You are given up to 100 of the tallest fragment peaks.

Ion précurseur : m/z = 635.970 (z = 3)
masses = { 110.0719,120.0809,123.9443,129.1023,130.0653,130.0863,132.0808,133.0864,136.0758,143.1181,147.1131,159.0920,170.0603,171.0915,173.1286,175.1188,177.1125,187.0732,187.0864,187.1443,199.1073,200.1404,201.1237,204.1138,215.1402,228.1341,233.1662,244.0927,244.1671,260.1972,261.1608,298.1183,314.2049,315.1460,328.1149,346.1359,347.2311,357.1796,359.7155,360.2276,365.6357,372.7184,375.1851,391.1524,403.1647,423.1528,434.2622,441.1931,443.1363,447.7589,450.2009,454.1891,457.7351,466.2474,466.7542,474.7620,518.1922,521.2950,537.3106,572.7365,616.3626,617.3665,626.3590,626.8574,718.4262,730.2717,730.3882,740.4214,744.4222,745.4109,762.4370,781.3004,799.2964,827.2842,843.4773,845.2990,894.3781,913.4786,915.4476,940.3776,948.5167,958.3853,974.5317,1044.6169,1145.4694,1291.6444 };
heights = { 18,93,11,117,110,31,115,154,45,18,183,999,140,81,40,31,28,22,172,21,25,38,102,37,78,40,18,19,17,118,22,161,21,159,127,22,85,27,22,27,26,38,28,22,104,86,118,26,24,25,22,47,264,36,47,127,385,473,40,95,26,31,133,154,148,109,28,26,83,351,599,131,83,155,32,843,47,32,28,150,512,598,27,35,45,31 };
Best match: PTGM[Oxidation]DPDDIWQLSSSLK [0.99]
Elemental formula: C82H128N20O30S; Protein: Signal peptidase complex subunit 2 (SPCS2, Q15005); Measured neutral mass: 1904.888 Da
Fragment matches:
ion	m/z
imm W	159.0920
b8	845.2990
y7	762.4370
b9	958.3853
y8	948.5167
y5	521.2950
b5	518.1922
y7-17	745.4109
y1	147.1131
internal-WQ	315.1460
b8-18	827.2842
b9-18	940.3776
b8-64	781.3004
y8(2+)	474.7620
internal-DPD	328.1149
y4	434.2622
y2	260.1972
y1-18	129.1023
b7	730.2717
b4	403.1647
internal-LS	201.1237
y3	347.2311
y7-18	744.4222
a3	228.1341
internal-LS-28	173.1286
y7-18(2+)	372.7184
y8-17(2+)	466.2474
y11	1291.6444
y1-17	130.0863
internal-LSSS	375.1851
y6-18	616.3626
b2	199.1073

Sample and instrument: The analysed material came from Homo sapiens. The data were collected using HCD fragmentation.